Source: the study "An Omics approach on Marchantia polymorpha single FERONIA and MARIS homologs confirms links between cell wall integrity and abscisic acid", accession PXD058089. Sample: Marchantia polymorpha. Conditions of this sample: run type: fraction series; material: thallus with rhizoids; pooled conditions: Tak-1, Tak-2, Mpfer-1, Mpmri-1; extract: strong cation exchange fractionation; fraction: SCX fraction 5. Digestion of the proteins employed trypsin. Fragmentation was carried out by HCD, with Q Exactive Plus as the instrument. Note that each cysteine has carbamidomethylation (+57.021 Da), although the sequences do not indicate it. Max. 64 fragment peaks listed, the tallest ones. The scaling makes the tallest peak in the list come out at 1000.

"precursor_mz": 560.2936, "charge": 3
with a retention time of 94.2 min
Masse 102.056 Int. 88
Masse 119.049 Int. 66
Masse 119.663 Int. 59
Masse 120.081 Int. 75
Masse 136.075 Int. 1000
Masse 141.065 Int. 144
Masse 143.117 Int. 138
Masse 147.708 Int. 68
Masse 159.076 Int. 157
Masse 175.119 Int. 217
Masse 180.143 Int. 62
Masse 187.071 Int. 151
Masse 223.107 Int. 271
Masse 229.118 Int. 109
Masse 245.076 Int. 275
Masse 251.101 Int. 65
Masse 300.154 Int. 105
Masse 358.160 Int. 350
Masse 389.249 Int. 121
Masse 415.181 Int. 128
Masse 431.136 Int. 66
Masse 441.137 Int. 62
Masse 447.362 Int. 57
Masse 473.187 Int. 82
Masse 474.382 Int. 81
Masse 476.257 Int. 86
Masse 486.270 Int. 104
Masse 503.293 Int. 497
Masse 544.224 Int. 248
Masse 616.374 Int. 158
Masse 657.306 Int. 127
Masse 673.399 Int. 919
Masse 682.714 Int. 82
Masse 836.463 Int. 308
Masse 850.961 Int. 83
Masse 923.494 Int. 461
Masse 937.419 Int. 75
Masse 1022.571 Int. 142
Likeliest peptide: ADIDEIVSYGLNTIR (confidence 0.99)
Chemical formula: C73H119N19O26 | Calculated monoisotopic mass: 1677.8574 Da | Mass error: +1.0 ppm | Matched intensity: 83% | Bond coverage: 12 of 14 | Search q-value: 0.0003 | Protein's organism: Marchantia polymorpha | Neutral mass: 1677.859 Da
Fragment assignments: 102.056 -> imm(E); 136.075 -> imm(Y); 159.076 -> a2; 175.119 -> y1; 187.071 -> b2; 223.107 -> int(SY-CO); 229.118 -> int(DI); 245.076 -> int(DE); 251.101 -> int(SY); 300.154 -> b3; 358.160 -> int(IDE); 389.249 -> y3; 415.181 -> b4; 473.187 -> int(DIDE); 486.270 -> y4-NH3; 503.293 -> y4; 544.224 -> b5; 616.374 -> y5; 657.306 -> b6; 673.399 -> y6; 836.463 -> y7; 923.494 -> y8; 1022.571 -> y9